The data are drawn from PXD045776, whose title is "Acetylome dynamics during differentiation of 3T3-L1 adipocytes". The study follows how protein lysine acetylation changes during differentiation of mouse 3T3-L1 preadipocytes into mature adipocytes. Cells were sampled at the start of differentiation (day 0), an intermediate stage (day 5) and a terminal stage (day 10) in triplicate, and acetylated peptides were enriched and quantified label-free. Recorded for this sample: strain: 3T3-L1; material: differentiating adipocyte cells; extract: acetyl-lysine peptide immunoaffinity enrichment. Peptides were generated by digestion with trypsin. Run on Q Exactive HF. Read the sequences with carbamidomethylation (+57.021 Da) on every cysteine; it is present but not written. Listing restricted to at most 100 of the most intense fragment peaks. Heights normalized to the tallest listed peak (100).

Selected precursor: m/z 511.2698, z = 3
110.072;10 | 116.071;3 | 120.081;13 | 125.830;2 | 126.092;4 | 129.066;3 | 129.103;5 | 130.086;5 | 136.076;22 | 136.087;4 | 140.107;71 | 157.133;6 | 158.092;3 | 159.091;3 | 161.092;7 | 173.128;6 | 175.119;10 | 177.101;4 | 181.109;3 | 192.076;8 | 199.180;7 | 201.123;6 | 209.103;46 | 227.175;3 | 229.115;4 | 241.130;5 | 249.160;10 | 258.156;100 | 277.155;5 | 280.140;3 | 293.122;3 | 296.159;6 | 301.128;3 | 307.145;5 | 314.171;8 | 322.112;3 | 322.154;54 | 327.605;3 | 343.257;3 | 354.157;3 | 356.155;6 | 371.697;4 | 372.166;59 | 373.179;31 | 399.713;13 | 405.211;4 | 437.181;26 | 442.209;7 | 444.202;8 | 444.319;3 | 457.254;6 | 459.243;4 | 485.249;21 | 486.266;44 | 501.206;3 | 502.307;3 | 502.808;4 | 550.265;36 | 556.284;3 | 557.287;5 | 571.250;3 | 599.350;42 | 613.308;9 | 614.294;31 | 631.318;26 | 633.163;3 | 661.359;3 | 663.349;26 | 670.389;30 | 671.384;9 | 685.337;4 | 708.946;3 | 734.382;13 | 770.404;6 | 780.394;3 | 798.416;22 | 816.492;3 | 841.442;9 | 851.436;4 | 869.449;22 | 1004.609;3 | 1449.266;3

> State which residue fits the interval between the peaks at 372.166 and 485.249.
Delta = 113.083; match: leucine or isoleucine (L/I) (residue mass 113.084).

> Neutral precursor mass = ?
1530.788 Da, the result of (m/z minus 1.00728) times 3.

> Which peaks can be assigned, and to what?
258.156 [y2-CH4SO], 372.166 [b3], 322.154 [y2], 209.103 [b2], 486.266 [y4-CH4SO], 599.350 [y5-CH4SO], 550.265 [y4], 614.294 [b5], 670.389 [y6-CH4SO], 437.181 [y3], 663.349 [y5], 136.076 [imm(Y)], 869.449 [b7], 798.416 [b6], 485.249 [b4], 399.713 [b6(2+)], 734.382 [y6], 249.160 [internal YL-CO], 175.119 [y1], 110.072 [imm(H)], 314.171 [internal EK(prop)], 199.180 [internal LL-CO], 296.159 [internal EK(prop)-H2O], 457.254 [a4], 277.155 [internal YL], 851.436 [b7-H2O], 158.092 [y1-NH3], 181.109 [a2], 354.157 [b3-H2O], 301.128 [internal HY], 780.394 [b6-H2O], 227.175 [internal LL]

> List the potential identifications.
AHYLEK(prop)ALLDM(ox)R
Confidence in the match: fairly confident

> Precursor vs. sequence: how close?
Calculated m/z 511.2694 implies an error of +0.7 ppm.

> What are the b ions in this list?
b2, b3, b4, b5, b6 and b7.

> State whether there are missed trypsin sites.
None were missed.

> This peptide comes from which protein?
Carnitine O-acetyltransferase (Crat, P47934), residues 604 to 615.